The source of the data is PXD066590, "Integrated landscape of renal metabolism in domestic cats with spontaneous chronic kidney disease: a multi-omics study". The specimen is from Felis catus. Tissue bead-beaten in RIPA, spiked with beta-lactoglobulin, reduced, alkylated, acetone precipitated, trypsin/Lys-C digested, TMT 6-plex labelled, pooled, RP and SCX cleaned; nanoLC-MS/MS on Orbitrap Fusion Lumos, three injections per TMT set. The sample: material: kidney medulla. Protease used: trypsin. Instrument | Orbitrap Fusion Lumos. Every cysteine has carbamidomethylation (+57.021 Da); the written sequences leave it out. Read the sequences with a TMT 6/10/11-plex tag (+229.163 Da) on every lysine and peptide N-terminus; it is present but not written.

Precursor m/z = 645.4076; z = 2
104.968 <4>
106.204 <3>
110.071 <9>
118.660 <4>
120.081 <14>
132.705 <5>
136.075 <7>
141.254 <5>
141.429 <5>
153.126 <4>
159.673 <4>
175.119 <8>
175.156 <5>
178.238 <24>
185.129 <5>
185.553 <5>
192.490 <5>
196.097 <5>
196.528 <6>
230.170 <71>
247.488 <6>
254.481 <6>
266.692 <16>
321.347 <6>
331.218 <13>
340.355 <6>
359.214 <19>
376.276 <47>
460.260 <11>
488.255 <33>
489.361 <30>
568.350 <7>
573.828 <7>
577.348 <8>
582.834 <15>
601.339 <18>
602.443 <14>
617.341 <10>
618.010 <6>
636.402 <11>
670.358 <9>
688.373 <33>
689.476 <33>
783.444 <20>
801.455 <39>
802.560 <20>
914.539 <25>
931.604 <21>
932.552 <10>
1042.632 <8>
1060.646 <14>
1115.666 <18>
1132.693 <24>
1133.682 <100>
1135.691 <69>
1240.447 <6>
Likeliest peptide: EELSLLK 65%
Precursor neutral mass: 1288.801 Da
Annotation:
* 230.170 = intact tag
* 376.276 = y1
* 801.455 = b5
* 488.255 = b2
* 689.476 = y4
* 688.373 = b4
* 489.361 = y2
* 914.539 = b6
* 931.604 = y6
* 802.560 = y5
* 783.444 = b5-18
* 359.214 = b1
* 601.339 = b3
* 602.443 = y3
* 331.218 = a1
* 460.260 = a2
* 636.402 = precursor-18^2
* 670.358 = b4-18